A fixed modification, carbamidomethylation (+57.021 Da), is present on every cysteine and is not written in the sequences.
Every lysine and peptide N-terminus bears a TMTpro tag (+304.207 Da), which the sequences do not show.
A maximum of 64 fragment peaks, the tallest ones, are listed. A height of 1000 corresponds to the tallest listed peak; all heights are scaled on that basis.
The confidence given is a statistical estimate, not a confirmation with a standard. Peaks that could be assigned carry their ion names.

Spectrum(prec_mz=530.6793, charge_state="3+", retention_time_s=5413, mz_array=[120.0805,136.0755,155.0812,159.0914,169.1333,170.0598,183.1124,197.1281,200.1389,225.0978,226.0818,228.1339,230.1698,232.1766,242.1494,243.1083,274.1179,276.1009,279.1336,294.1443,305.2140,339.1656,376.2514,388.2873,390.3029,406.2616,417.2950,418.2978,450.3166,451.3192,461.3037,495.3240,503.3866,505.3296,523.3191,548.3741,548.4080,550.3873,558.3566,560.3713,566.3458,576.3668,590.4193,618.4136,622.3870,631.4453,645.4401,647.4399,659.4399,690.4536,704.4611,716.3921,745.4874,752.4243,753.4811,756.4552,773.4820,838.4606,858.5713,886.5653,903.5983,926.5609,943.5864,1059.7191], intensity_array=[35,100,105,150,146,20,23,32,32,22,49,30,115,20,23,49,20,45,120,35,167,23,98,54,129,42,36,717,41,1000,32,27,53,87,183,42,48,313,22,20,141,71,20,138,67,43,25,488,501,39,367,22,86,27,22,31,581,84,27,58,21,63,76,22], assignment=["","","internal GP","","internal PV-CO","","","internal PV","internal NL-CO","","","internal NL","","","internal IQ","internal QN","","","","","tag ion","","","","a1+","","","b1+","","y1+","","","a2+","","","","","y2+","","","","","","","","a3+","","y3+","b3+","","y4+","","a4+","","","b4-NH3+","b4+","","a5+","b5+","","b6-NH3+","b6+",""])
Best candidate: LIQNLGPVK (very high, 99%)
Molecular formula: C61[13C]14H130N14[15N]4O18
Calculated mass: 1589.0162 Da
Precursor mass error: -0.1 ppm
Matched intensity: 70%
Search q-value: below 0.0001
Protein: Inositol polyphosphate 1-phosphatase (Inpp1, P49442)
Location: 385-393
Order not fixed by the main ion series: I2-Q3

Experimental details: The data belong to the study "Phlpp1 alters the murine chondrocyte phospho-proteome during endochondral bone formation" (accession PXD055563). The sample analysed here came from Mus musculus. Sample details: material: chondrocytes; extract: total protein (unenriched); fraction: 09. For digestion, trypsin was used. Acquisition instrument: Orbitrap Fusion Lumos.